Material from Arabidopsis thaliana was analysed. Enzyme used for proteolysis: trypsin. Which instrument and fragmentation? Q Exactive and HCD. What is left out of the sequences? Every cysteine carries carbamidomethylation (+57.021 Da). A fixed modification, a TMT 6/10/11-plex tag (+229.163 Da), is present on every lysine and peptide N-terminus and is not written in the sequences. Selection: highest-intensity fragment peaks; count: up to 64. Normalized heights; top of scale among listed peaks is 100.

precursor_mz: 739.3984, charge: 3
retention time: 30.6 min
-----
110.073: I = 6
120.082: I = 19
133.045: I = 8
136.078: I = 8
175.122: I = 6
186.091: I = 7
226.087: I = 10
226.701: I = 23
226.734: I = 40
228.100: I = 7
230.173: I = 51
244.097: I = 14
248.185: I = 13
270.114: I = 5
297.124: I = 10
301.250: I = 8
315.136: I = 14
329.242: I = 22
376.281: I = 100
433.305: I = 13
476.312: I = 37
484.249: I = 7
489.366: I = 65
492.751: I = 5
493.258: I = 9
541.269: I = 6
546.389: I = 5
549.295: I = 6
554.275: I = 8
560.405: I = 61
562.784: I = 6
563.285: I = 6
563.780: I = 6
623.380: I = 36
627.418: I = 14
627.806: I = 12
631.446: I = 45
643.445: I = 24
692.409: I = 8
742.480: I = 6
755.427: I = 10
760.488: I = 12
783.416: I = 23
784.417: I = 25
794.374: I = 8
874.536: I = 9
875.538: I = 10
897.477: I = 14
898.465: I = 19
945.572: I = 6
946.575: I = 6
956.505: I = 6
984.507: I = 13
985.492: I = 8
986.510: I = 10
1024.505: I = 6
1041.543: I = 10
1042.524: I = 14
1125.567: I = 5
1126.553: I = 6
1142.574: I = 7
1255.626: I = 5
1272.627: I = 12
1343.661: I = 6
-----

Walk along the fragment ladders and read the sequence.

Neutral precursor mass: 2215.173 Da, from m/z 739.3984 at charge 3+.

The y ladder begins at 19.018 (water plus a proton) and is read from the C-terminus:
y1 376.281: +357.263 = K(+229.16)
y2 489.366: +113.085 = L/I
y3 560.405: +71.039 = A
y4 631.446: +71.041 = A
y5 760.488: +129.042 = E
y6 874.536: +114.048 = N
y7 945.572: +71.036 = A
Whole peptide (MH+) minus the last y ion: 1270.61 = an unresolved gap

The b ladder begins at 1.007 (a proton) and is read from the N-terminus:
b1 329.242: +328.235 = V with the terminal +229.16
b2 476.312: +147.070 = F
b3 623.380: +147.068 = F
b4 783.416: +160.036 = C(+57.02)
b5 897.477: +114.061 = N
b6 984.507: +87.030 = S
b7 1041.543: +57.036 = G
b8 1142.574: +101.031 = T

b 1142.574 plus y 945.572 differs from the neutral mass plus two protons by 129.04 = E

The matched sequence, VFFCNSGTEANEAAIK, has a theoretical mass of 2215.135 Da. Caveat: nothing in these steps tells L from I.

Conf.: high
Interpreted peaks:
* 120.082 = imm F
* 133.045 = imm C(cam)
* 186.091 = internal-AN
* 226.087 = internal-NE-18
* 230.173 = intact tag
* 244.097 = internal-NE
* 297.124 = internal-EAN-18
* 301.250 = a1
* 315.136 = internal-EAN
* 329.242 = b1
* 376.281 = y1
* 476.312 = b2
* 489.366 = y2
* 560.405 = y3
* 623.380 = b3
* 631.446 = y4
* 742.480 = y5-18
* 755.427 = a4
* 760.488 = y5
* 783.416 = b4
* 874.536 = y6
* 875.538 = y6 M+1
* 897.477 = b5
* 945.572 = y7
* 946.575 = y7 M+1
* 956.505 = a6
* 984.507 = b6
* 1024.505 = b7-17
* 1041.543 = b7
* 1125.567 = b8-17
* 1126.553 = b8-17 M+1
* 1142.574 = b8